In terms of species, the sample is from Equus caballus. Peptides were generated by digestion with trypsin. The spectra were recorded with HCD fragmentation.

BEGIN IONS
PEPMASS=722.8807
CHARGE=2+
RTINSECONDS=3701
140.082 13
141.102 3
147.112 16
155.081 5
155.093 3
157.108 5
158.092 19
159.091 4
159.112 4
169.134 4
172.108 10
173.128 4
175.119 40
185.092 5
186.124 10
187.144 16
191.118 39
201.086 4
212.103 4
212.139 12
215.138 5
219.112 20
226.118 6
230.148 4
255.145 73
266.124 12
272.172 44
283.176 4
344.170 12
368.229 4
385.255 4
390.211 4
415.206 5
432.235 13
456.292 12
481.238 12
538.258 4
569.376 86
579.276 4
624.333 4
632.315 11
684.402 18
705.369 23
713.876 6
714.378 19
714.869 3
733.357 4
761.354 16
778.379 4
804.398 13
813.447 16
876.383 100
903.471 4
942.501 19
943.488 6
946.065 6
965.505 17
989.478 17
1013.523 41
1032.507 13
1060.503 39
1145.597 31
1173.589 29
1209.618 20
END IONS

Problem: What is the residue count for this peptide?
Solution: A total of 13 residues.

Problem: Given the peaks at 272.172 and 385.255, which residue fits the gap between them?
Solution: The gap comes to 113.083. The residue that fits is leucine or isoleucine (L/I), residue mass 113.084.

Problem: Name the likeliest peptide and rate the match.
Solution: AFGRAEEDLALPR, firm

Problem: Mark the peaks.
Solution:
* 157.108 = y1-H2O
* 158.092 = y1-NH3
* 175.119 = y1
* 191.118 = a2
* 201.086 = AE internal
* 219.112 = b2
* 255.145 = y2-NH3
* 272.172 = y2
* 368.229 = y3-NH3
* 385.255 = y3
* 415.206 = b4-NH3
* 432.235 = b4
* 456.292 = y4
* 569.376 = y5
* 632.315 = b6
* 684.402 = y6
* 713.876 = p-H2O²⁺
* 733.357 = a7
* 761.354 = b7
* 813.447 = y7
* 876.383 = b8
* 1013.523 = y9
* 1032.507 = a10
* 1060.503 = b10
* 1145.597 = a11
* 1173.589 = b11
* 1209.618 = y11-NH3

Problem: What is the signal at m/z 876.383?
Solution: At m/z 876.383: b8, corresponding to the first 8 residues (AFGRAEED), charge 1+.